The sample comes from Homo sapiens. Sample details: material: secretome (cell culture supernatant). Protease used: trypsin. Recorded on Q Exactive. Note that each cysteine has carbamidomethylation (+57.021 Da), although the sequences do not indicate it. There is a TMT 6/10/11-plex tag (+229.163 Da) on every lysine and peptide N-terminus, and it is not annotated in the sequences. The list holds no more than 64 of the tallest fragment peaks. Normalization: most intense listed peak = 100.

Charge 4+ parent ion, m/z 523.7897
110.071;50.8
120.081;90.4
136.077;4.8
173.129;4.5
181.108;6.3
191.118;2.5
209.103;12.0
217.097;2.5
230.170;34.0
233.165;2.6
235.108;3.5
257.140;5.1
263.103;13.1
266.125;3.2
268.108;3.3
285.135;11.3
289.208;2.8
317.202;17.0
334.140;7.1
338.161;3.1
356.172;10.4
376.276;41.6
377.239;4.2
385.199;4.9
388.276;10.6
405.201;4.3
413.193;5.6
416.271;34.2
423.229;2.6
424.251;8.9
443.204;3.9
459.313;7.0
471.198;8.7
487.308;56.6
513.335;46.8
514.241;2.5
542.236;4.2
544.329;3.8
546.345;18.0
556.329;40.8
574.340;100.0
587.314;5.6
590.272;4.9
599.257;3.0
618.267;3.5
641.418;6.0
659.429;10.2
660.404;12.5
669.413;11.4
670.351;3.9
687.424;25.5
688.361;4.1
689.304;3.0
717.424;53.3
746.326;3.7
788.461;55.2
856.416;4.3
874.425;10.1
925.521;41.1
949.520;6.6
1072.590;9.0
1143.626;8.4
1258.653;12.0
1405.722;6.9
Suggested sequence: SVASLFDAFHAGFHK
Conf.: 0.99
Molecular formula: C93[13C]8H148N22[15N]2O24; Calculated mass: 2091.1307 Da; Precursor error: -0.5 ppm; Intensity explained: 89%; Source protein: Probable E3 ubiquitin-protein ligase HERC4 (HERC4, Q5GLZ8); Residues: 908-922; Observed mass: 2091.130 Da; Stretches of unproven order: none
Matched peaks: imm(H) at 110.071, imm(F) at 120.081, HA-CO internal at 181.108, HA internal at 209.103, whole tag at 230.170, FD-CO internal at 235.108, FH-CO internal at 257.140, FD internal at 263.103, HAG internal at 266.125, FH internal at 285.135, a1 at 289.208, b1 at 317.202, FDA internal at 334.140, AFH internal at 356.172, y1 at 376.276, a2 at 388.276, FHAG internal at 413.193, b2 at 416.271, a3 at 459.313, DAFH internal at 471.198, b3 at 487.308, y2 at 513.335, a4 at 546.345, b4-H2O at 556.329, b4 at 574.340, a5 at 659.429, y3 at 660.404, b5-H2O at 669.413, b5 at 687.424, b11++ at 688.361, y4 at 717.424, y5 at 788.461, y6 at 925.521, b7 at 949.520, y7 at 1072.590, y8 at 1143.626, y9 at 1258.653, y10 at 1405.722